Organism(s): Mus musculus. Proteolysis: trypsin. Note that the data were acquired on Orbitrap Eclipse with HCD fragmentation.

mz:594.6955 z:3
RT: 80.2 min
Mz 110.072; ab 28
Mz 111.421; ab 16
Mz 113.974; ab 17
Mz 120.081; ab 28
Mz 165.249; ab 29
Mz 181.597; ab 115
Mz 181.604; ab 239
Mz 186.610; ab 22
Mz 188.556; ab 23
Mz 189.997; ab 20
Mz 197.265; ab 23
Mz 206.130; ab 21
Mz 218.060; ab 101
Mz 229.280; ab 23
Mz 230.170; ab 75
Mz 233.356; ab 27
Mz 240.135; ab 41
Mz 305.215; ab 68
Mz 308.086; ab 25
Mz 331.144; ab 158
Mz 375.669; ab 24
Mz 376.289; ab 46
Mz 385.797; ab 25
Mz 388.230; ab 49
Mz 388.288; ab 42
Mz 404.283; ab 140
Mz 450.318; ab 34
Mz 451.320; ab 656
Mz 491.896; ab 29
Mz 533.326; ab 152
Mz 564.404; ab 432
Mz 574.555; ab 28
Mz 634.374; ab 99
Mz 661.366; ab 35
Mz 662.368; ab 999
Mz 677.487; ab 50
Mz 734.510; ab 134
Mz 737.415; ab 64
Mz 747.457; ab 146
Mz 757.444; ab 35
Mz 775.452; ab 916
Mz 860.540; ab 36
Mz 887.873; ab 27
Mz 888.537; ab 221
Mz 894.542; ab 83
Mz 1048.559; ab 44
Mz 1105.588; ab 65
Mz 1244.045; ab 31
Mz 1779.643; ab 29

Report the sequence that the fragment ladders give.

Neutral precursor mass: 1781.065 Da, from m/z 594.6955 at charge 3+.

y series, reading in from the C-terminus, initial value water plus a proton (19.018):
y1 451.320: +432.302 = K(+304.21)
y2 564.404: +113.084 = L/I
y3 677.487: +113.083 = L/I
y4 734.510: +57.023 = G
y5 894.542: +160.032 = C(+57.02)
Subtracting the last y ion from MH+: 887.53 = an unresolved gap

For the b series, read from the N-terminus and start from a proton (1.007):
b1 404.283: +403.276 = V with the terminal +304.21
b2 533.326: +129.043 = E
b3 662.368: +129.042 = E
b4 775.452: +113.084 = L/I
b5 888.537: +113.085 = L/I
b6 1048.559: +160.022 = C(+57.02)
b7 1105.588: +57.029 = G
Step from the final b ion to the whole peptide (MH+ - H2O): 658.47 = an unresolved gap

Match: [TMTpro]-VEEIIC[Carbamidomethyl]GLIK[TMTpro], calculated mass 1781.062 Da. The mass differences alone cannot distinguish L from I.

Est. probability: 0.99
Explained peaks: 218.06 -> C[Carbamidomethyl]G internal | 305.22 -> cleaved tag | 331.14 -> IC[Carbamidomethyl]G internal | 376.29 -> a1 | 404.28 -> b1 | 451.32 -> y1 | 533.33 -> b2 | 564.40 -> y2 | 634.37 -> a3 | 662.37 -> b3 | 677.49 -> y3 | 734.51 -> y4 | 747.46 -> a4 | 757.44 -> b4-H2O | 775.45 -> b4 | 860.54 -> a5 | 888.54 -> b5 | 894.54 -> y5 | 1048.56 -> b6 | 1105.59 -> b7